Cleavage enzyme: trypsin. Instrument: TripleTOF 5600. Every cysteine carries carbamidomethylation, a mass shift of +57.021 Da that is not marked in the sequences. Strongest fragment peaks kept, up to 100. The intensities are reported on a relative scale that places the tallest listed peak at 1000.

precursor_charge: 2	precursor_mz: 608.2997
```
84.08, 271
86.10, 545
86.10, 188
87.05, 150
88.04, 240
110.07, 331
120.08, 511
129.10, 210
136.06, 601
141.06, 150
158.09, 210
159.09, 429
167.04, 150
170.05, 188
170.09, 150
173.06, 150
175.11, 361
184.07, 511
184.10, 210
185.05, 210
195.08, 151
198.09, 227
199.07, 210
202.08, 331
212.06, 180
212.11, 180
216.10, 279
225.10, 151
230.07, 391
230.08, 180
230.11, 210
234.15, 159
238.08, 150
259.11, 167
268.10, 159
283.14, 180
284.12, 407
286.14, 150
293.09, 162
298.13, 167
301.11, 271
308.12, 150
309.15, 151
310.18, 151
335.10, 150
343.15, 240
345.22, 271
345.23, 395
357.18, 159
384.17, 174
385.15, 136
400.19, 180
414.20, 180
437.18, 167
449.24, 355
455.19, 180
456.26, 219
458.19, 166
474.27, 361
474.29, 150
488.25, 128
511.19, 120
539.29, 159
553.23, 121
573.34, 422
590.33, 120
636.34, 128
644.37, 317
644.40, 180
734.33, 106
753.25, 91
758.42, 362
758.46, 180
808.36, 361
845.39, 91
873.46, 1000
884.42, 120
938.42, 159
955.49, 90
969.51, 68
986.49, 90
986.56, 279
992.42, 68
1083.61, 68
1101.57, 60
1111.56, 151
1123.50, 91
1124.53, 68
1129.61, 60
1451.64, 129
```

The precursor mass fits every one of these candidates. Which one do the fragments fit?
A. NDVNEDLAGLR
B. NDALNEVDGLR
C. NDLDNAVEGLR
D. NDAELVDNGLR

Candidate C. Matching the b and y ions to the spectrum gives 3 for A, 4 for B, 8 for C and 3 for D.

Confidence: 99%
Matched peaks: 873.46 -> y8; 86.10 -> immonium L/I; 573.34 -> y5; 345.23 -> y3; 758.42 -> y7; 474.27 -> y4; 202.08 -> a2; 644.37 -> y6; 456.26 -> y4-H2O; 212.06 -> b2-H2O; 230.08 -> b2; 400.19 -> DNAV internal; 458.19 -> b4; 286.14 -> VEG internal; 969.51 -> y9-NH3; 1101.57 -> y10